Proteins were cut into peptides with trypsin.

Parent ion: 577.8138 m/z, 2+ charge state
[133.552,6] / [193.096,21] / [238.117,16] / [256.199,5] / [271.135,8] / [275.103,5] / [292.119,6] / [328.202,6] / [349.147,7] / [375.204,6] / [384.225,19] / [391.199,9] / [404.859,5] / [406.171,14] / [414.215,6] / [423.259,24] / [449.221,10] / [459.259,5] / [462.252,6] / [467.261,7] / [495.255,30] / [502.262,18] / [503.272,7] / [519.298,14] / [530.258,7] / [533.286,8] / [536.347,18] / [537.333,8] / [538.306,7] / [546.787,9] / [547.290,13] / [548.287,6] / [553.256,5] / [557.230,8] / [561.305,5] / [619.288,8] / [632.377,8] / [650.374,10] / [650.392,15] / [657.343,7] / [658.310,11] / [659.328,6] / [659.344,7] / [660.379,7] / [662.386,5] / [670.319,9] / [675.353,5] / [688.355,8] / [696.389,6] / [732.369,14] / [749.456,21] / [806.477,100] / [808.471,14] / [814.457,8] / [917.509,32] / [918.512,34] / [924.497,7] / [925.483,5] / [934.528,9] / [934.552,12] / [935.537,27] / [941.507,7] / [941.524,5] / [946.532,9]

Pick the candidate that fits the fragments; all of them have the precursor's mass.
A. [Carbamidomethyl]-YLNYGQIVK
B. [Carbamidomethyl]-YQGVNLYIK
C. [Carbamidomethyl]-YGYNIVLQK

Chosen: B ([Carbamidomethyl]-YQGVNLYIK).

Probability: 90%
Identified fragments: a1 = 193.096 | b2 = 349.147 | internal GVNL = 384.225 | internal NLY = 391.199 | b3 = 406.171 | y3 = 423.259 | y8-NH3^2 = 459.259 | y4 = 536.347 | b5 = 619.288 | y5 = 650.392 | b6 = 732.369 | y6 = 749.456 | y7 = 806.477 | y8-NH3 = 917.509 | y8-NH3+i = 918.512 | y8 = 934.528